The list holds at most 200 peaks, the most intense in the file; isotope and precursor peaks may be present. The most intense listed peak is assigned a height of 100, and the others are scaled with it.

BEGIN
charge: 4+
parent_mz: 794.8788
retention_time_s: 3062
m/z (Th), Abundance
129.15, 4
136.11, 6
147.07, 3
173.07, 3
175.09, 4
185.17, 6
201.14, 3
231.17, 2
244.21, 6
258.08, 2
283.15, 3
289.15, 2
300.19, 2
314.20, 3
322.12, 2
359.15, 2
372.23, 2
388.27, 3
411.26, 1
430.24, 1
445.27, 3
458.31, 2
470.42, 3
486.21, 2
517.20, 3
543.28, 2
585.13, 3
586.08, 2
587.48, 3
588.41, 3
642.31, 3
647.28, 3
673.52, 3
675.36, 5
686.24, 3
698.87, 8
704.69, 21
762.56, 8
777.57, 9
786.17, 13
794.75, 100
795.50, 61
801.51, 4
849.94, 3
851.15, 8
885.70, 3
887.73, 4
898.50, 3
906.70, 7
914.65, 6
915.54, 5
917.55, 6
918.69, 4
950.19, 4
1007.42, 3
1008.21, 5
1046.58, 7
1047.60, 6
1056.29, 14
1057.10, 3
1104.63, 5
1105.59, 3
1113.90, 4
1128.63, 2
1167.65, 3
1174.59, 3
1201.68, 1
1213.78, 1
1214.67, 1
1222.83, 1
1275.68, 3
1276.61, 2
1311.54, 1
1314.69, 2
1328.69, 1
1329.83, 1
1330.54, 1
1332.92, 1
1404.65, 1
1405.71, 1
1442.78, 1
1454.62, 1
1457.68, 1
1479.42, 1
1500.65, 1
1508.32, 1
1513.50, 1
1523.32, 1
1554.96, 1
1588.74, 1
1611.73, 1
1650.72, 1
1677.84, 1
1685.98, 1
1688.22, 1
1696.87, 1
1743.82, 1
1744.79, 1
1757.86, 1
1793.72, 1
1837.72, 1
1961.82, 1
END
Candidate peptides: {"LSQEYESIDPGQQFTWEHSNLEANKPK isolated at M+1": "tentative", "LSQEYESIDPGQQFTWEHSN(deam)LEANKPK": "doubtful", "LSQEYESIDPGQQ(deam)FTWEHSNLEANKPK": "doubtful", "LSQEYESIDPGQ(deam)QFTWEHSNLEANKPK": "doubtful"}
From protein: Receptor-type tyrosine-protein phosphatase S (Ptprs, B0V2N1)
Neutral mass: 3175.486 Da (M+1 peak)
Peaks accounted for (first sequence): 147.07 y1 | 244.21 y2 | 372.23 y3 | 486.21 y4 | 686.24 y6 | 777.57 y13²⁺ | 851.15 y14²⁺ | 1007.42 y17²⁺ | 1056.29 y18²⁺ | 704.69 y18³⁺ | 1113.90 y19²⁺ | 1213.78 y21²⁺ | 201.14 b2 | 458.31 b4 | 129.15 y1-H2O | 1104.63 y19-H2O²⁺ | 1201.68 b11-H2O | 1330.54 b12-NH3 | 173.07 a2 | 430.24 a4 | 136.11 immonium Y

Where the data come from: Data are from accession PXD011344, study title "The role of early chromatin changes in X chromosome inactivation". The sample was prepared from Mus musculus. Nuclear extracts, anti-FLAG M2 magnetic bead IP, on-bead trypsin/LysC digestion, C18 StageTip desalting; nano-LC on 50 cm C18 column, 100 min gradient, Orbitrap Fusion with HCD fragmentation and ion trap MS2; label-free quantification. Experimental condition: strain: TX1072 female embryonic stem cell line or derived clone; material: embryonic stem cell nuclear extract; extract: anti-FLAG immunoprecipitation, on-bead digest. Protease: trypsin. Peptides were fragmented with HCD and the spectra were recorded on Orbitrap Fusion. Fragments were measured at unit resolution, so match them within 0.5 m/z.